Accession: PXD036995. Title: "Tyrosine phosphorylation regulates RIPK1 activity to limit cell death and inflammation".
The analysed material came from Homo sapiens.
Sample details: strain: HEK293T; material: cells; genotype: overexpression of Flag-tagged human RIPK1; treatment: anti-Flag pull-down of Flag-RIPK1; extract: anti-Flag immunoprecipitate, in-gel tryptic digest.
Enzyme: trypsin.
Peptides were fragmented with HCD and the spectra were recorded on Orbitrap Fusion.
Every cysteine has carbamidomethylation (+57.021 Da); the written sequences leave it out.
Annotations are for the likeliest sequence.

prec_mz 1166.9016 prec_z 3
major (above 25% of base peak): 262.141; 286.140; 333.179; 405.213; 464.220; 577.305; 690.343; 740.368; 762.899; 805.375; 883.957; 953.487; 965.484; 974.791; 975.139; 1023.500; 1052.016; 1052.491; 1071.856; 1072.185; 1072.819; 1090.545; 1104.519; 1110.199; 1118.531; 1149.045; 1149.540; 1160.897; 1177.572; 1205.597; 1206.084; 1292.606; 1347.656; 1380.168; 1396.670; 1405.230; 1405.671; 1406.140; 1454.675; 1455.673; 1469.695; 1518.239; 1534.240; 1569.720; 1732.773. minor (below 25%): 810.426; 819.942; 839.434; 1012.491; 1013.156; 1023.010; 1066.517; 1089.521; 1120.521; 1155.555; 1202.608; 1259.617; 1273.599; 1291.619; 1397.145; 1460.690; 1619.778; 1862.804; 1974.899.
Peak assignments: y2 (262.141) | b3 (286.140) | y3 (333.179) | FKE internal (405.213) | y4 (464.220) | y5 (577.305) | b6 (690.343) | y6 (740.368) | b14^2+ (762.899) | b7 (805.375) | b15-18^2+ (810.426) | y7 (839.434) | b16^2+ (883.957) | y8 (953.487) | b17^2+ (965.484) | b18^2+ (1023.010) | y17^2+ (1052.016) | y27^3+ (1071.856) | y27^3+ iso1 (1072.185) | b10 (1089.521) | y9 (1090.545) | b19^2+ (1104.519) | y28^3+ (1110.199) | y18^2+ (1120.521) | y19^2+ (1149.045) | y19^2+ iso1 (1149.540) | prec-18^3+ (1160.897) | y10 (1177.572) | b11 (1202.608) | y20^2+ (1205.597) | b12 (1259.617) | b22^2+ (1273.599) | y11 (1291.619) | y23^2+ (1347.656) | b24^2+ (1380.168) | b13 (1396.670) | y12 (1454.675) | y12 iso1 (1455.673) | y25-18^2+ (1460.690) | y25^2+ (1469.695) | b26^2+ (1518.239) | y13 (1569.720) | y14 (1732.773) | y16 (1974.899)
Interpretation: GIDFKEDGNILGHKLEYN(deam)YNSHNVYIMADK, 0.98
Mods: deamidation on N18; Chemical formula: C156H232N40O50S; Calculated monoisotopic mass: 3497.6562 Da; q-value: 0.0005; Protein's organism: Aequorea victoria